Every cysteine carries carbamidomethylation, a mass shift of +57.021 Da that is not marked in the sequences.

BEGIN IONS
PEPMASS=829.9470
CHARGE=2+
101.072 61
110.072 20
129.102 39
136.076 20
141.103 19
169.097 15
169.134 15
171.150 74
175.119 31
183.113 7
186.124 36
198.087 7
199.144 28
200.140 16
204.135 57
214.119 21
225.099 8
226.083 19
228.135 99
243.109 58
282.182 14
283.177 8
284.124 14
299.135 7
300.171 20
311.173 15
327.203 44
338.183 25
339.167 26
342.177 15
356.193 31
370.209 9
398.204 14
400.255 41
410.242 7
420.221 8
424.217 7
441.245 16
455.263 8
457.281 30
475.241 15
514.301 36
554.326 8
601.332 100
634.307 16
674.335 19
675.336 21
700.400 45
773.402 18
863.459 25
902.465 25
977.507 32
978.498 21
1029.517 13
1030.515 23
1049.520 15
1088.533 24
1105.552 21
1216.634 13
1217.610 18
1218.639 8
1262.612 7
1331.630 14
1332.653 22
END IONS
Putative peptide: VVQNLQNYVSGGPVGK
Reliability: high, 99%
Runners-up: nothing close
PTMs: none | Chemical formula: C73H119N21O23 | Intensity explained: 53% | Backbone bonds with an ion: 12 of 15 | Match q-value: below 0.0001 | Species: Neurospora crassa | Neutral mass: 1657.879 Da
Ions assigned: 101.072 -> imm Q, 129.102 -> y1-H2O, 136.076 -> imm Y, 171.150 -> a2, 186.124 -> y2-H2O, 199.144 -> b2, 204.135 -> y2, 299.135 -> internal-SGGP, 311.173 -> internal-GGPV, 327.203 -> b3, 342.177 -> internal-VQN, 356.193 -> internal-QNL, 400.255 -> y4, 424.217 -> b4-NH3, 441.245 -> b4, 455.263 -> internal-VQNL, 457.281 -> y5, 514.301 -> y6, 554.326 -> b5, 601.332 -> y7, 700.400 -> y8, 863.459 -> y9, 977.507 -> y10, 1088.533 -> y11-NH3, 1105.552 -> y11, 1218.639 -> y12

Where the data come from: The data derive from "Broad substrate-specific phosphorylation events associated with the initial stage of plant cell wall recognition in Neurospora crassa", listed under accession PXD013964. Material from Neurospora crassa was analysed. Sample conditions: strain: FGSC 2489; genotype: wild type; medium: Vogel's salts, pre-grown on 2% sucrose; treatment: D-galacturonic acid + L-rhamnose; dose: 1 mM each; time: 2 minute. Proteolytic enzyme: trypsin. These spectra were measured on Q Exactive.